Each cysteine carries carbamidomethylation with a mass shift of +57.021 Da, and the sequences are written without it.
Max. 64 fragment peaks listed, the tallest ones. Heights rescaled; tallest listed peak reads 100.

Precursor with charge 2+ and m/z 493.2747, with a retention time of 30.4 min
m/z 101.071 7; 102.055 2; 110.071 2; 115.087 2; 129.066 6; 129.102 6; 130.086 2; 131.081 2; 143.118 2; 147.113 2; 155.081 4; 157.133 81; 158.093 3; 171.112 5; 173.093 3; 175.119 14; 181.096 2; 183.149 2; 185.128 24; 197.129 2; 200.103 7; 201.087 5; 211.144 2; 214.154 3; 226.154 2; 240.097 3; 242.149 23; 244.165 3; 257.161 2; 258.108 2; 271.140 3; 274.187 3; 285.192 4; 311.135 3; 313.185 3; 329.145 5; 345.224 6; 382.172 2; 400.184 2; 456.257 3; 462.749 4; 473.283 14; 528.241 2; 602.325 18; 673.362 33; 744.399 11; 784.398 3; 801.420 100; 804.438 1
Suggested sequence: ALGAAEQAVR (99%)
Molecular formula: C41H72N14O14
Theoretical neutral mass: 984.5352 Da
Error: -0.4 ppm
Explained intensity: 90%
Cleavages seen: 8 of 9
Protein match: Uncharacterized protein (D9Q98_008985, A0A9D4TGZ0)
Position in protein: 137-146
Residues the ladder does not order: A1-L2
Peak assignments: y1 = 175.119; y2 = 274.187; y3 = 345.224; y4 = 473.283; y5 = 602.325; y6 = 673.362; y7 = 744.399; y8 = 801.420; b2 = 185.128; b3 = 242.149; b4 = 313.185; y1-17 = 158.093; y2-17 = 257.161; y4-17 = 456.257; y8-17 = 784.398; a2 = 157.133; a3 = 214.154; a4 = 285.192; internal GA = 129.066; internal LG-28 = 143.118; internal LG = 171.112; internal AE-28 = 173.093; internal QA = 200.103; internal AE = 201.087; internal EQ-18 = 240.097; internal EQ = 258.108; internal AEQ-18 = 311.135; internal AEQ = 329.145; internal AAEQ = 400.184; Imm-Q = 101.071; Imm-E = 102.055

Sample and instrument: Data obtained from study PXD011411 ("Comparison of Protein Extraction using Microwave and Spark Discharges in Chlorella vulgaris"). The specimen is from Chlorella vulgaris. Conditions of this sample: material: whole cells; treatment: spark discharge; extract: pellet; time: directly processed. For digestion, trypsin was used. Fragmentation was carried out by HCD, with Q Exactive as the instrument.